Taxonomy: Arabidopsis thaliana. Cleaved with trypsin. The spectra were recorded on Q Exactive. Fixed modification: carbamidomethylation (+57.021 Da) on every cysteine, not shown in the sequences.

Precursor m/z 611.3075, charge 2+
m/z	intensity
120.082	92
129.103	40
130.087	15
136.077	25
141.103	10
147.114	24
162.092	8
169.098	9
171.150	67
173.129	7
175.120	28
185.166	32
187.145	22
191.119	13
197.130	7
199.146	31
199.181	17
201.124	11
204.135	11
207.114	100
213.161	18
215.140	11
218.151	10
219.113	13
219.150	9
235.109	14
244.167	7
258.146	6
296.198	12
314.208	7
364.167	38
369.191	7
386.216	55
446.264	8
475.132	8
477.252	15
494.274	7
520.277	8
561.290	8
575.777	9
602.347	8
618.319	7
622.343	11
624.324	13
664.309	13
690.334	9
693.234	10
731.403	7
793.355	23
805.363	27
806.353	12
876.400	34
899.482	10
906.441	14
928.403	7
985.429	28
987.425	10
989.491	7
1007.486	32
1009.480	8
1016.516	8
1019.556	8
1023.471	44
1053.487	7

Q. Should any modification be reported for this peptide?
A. No, nothing to report.

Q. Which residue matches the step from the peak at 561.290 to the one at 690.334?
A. It works out to 129.044, which fits glutamate (E) (residue mass 129.043).

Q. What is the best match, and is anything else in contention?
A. {"VVFADEDDIAK": "very strong"}

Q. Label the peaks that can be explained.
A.
ion	m/z
F immonium	120.082
y(1)-H2O	129.103
y(1)-NH3	130.087
y(1)	147.114
a(2)	171.150
b(2)	199.146
y(2)-NH3	201.124
y(2)	218.151
y(3)-NH3	314.208
y(4)	446.264
internal DEDD	475.132
y(5)	561.290
y(6)	690.334
y(7)	805.363
y(8)	876.400
y(9)	1023.471

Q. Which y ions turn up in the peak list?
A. y1, y2, y4, y5, y6, y7, y8 and y9.

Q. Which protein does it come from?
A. Pinoresinol reductase 1 (PRR1, Q9FVQ6), residues 197 to 207; the same sequence is also encoded elsewhere (other genes: 1).

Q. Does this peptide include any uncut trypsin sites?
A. Missed sites: 0.